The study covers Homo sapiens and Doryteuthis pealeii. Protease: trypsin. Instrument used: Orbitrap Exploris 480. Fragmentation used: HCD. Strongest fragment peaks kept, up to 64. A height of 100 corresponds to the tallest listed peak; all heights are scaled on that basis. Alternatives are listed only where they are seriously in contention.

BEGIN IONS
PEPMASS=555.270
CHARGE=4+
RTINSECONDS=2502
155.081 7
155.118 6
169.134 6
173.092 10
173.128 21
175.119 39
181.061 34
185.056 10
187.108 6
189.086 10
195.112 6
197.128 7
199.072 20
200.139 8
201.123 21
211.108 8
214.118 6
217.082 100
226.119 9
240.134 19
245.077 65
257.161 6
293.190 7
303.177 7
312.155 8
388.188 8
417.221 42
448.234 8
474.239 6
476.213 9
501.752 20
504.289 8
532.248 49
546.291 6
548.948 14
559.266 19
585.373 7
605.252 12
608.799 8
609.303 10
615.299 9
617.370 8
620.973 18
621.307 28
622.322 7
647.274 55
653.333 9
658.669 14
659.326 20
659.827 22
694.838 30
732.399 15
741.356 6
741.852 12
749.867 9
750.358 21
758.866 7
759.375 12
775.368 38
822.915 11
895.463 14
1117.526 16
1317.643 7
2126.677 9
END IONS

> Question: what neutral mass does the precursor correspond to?
2217.051 Da, from (m/z − 1.00728) × 4.

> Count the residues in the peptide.
19 residues in total.

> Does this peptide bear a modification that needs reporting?
No, none.

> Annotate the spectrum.
  175.119 y1+
  303.177 y2+
  417.221 y3+
  532.248 y4+
  647.274 y5+
  775.368 y6+
  388.188 y6++
  501.752 y8++
  1117.526 y9+
  559.266 y9++
  1317.643 y11+
  659.326 y11++
  694.838 y12++
  758.866 y13++
  822.915 y14++
  548.948 y14+++
  620.973 y16+++
  658.669 y17+++
  245.077 b2+
  749.867 y13-H2O++
  750.358 y13-NH3++
  217.082 a2+
  155.081 internal AT-H2O
  173.092 internal AT
  173.128 internal IS-CO
  201.123 internal IS
  257.161 internal KQ
  621.307 y16+++ 13C
  659.827 y11++ 13C

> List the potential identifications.
DEISEKQATVDNLKDDNQR
Match probability: 99%
Other contenders: none close

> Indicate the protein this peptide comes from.
Kinesin heavy chain (P21613, Doryteuthis pealeii), residues 719 to 737.

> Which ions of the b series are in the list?
b2.

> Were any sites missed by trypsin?
The count is 2, after K6 and K14.

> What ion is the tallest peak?
m/z 217.082 is a2+: the first 2 residues (DE), charge 1+, minus CO.